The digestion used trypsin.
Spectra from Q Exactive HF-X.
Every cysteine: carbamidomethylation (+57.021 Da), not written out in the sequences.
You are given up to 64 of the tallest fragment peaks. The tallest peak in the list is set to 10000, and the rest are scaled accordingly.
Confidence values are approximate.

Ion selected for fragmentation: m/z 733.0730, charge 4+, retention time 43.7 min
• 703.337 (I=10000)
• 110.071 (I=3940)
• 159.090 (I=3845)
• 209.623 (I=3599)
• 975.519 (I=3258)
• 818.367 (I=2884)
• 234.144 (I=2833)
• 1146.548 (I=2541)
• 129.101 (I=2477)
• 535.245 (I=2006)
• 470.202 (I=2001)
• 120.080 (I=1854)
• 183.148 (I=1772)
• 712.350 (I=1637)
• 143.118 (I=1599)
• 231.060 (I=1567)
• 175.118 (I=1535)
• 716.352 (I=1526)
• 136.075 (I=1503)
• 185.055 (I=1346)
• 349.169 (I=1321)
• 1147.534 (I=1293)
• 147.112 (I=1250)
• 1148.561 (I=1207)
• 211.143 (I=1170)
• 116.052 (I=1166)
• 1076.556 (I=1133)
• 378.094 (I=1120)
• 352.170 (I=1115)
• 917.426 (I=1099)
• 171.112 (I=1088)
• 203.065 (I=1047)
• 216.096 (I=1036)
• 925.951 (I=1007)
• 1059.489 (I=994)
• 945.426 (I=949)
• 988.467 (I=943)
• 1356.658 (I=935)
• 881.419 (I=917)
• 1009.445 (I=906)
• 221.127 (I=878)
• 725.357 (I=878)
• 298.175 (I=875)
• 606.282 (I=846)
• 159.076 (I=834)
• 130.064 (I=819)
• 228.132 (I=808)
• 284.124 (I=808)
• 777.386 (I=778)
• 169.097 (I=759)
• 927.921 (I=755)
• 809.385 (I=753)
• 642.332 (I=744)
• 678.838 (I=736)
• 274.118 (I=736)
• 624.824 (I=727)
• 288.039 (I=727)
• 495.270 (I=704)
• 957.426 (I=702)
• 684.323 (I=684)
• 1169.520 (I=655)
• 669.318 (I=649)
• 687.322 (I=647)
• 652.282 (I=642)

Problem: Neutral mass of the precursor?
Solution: It comes to 2928.263 Da, via (m/z − 1.00728) × 4.

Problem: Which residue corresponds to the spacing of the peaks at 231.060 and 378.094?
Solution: The gap equals 147.034 and corresponds to methionine (M) with oxidation, which has a residue mass of 147.035.

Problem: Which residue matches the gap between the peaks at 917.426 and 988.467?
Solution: The observed gap, 71.041, agrees with the residue mass of alanine (A), 71.037.

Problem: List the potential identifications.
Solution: DDM[Oxidation]NTSDM[Oxidation]HPFIHPLSAAVDPAWDSK, probability 98%

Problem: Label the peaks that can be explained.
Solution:
immonium H	110.07
immonium F	120.08
y1-H2O	129.10
int(AV-CO)	143.12
y1	147.11
int(SA)	159.08
immonium W	159.09
int(PA)	169.10
int(AV)	171.11
int(PL-CO)	183.15
a2	203.07
int(PL)	211.14
int(NT)	216.10
b2	231.06
y2	234.14
int(DPA)	284.12
int(PLS)	298.18
y3	349.17
y6++	352.17
b3	378.09
int(DPAW)	470.20
int(HPFI)	495.27
y4	535.25
y5	606.28
y13++	678.84
y6	703.34
y19+++	712.35
y7	818.37
y8	917.43
y17++	925.95
y9	988.47
y19-NH3++	1059.49
y11	1146.55
y13	1356.66